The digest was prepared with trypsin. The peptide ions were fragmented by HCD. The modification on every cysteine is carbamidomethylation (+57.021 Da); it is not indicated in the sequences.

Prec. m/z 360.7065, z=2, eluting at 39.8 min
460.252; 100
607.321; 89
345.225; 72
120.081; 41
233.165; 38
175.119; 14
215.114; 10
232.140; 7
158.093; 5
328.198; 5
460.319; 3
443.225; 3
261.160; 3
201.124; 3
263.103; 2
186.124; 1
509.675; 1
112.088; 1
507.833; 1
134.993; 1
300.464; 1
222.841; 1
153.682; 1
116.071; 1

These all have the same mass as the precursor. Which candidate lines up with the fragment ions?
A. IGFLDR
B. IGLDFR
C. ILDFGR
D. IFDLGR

D, that is, IFDLGR.

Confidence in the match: almost certain
Fragment assignments:
imm. R-NH3 112.088
imm. F 120.081
y1-NH3 158.093
y1 175.119
y2-NH3 215.114
y2 232.140
a2 233.165
b2 261.160
int FD 263.103
y3-NH3 328.198
y3 345.225
y4-NH3 443.225
y4 460.252
y5 607.321